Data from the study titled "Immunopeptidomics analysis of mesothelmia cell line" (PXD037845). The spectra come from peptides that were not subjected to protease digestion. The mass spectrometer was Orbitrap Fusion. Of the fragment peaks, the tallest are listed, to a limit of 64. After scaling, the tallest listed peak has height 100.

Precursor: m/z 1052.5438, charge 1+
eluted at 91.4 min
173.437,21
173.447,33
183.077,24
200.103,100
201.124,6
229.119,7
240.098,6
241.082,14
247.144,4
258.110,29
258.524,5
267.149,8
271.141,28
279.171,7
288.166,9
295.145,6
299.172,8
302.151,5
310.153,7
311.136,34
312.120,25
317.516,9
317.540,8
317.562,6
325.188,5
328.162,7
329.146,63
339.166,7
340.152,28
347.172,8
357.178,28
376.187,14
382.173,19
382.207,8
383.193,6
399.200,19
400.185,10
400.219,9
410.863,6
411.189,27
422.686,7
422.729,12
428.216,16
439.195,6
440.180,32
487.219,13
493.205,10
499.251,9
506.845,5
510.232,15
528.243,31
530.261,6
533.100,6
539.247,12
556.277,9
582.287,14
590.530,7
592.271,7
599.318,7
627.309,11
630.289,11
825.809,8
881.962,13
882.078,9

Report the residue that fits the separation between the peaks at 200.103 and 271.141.
Taking the difference yields 71.038, in agreement with alanine (A), residue mass 71.037.

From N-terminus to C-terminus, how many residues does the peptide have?
Number of residues: 9.

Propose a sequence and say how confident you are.
AQAQEVFFL (almost certain, 99%)

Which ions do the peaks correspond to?
200.103 -> b2, 329.146 -> int(AQE), 311.136 -> int(AQE-H2O), 528.243 -> b5, 357.178 -> int(QEV), 271.141 -> b3, 399.200 -> b4, 382.173 -> b4-NH3, 428.216 -> int(AQEV), 510.232 -> b5-H2O, 376.187 -> int(EVF), 627.309 -> b6, 328.162 -> int(QAQ), 339.166 -> int(QEV-H2O), 599.318 -> a6, 279.171 -> y2

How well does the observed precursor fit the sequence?
Computed m/z 1052.5411, giving +2.5 ppm error.

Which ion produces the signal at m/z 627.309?
m/z 627.309 is identified as b6, representing the first 6 residues (AQAQEV), charge 1+.

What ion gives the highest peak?
The identity of the m/z 200.103 peak is b2: the first 2 residues (AQ), charge 1+.